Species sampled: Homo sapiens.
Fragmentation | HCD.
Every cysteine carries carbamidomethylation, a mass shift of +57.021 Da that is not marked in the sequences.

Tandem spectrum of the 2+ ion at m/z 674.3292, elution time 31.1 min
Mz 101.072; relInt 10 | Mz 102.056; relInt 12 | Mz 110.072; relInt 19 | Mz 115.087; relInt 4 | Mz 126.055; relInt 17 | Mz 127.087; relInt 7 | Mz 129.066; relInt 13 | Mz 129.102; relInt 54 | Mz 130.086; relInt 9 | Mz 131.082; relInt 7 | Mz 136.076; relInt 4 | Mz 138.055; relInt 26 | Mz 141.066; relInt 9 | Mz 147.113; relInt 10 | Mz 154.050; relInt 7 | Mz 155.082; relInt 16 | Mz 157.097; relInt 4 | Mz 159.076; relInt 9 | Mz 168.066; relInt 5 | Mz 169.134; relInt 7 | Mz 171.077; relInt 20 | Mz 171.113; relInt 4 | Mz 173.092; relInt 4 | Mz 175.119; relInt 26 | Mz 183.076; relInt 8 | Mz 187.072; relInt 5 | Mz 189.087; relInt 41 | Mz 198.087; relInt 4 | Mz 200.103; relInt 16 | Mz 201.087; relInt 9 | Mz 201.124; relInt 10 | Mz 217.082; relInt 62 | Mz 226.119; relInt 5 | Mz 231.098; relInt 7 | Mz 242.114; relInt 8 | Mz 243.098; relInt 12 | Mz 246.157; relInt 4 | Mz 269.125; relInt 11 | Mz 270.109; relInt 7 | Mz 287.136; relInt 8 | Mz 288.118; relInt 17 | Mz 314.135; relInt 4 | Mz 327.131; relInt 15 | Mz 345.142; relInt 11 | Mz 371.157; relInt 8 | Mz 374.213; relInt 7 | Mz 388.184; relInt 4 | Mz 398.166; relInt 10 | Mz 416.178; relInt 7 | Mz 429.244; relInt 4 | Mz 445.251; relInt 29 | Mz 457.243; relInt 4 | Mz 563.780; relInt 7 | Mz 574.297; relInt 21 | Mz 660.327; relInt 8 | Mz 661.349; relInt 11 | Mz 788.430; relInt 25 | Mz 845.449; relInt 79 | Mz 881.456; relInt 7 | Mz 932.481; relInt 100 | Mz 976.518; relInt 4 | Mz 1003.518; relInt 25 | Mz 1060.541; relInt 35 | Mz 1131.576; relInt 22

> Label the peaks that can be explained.
932.48: y9; 845.45: y8; 217.08: b2; 189.09: a2; 1060.54: y11; 445.25: y4; 175.12: y1; 788.43: y7; 1003.52: y10; 1131.58: y12; 574.30: y5; 288.12: b3; 200.10: internal AQ; 327.13: b4-H2O; 129.07: internal AG; 102.06: imm. E; 345.14: b4; 398.17: b5-H2O; 101.07: imm. Q; 201.09: internal EA; 159.08: internal AS; 141.07: internal AS-H2O; 287.14: internal AGAS; 183.08: internal EA-H2O; 270.11: b3-H2O; 131.08: internal AS-CO; 416.18: b5; 374.21: y3; 231.10: internal TE; 388.18: a5; 246.16: y2; 171.11: internal GI; 173.09: internal EA-CO

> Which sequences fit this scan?
SEAGASGITEAQAR
Assignment confidence: almost certain

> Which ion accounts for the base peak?
m/z 932.481 is due to y9, that is, the last 9 residues (SGITEAQAR), charge 1+.

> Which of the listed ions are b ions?
b2, b3, b4 and b5.

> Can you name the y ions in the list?
y1, y2, y3, y4, y5, y7, y8, y9, y10, y11 and y12.

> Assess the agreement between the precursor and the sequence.
Calculated m/z: 674.3286; error: +0.9 ppm.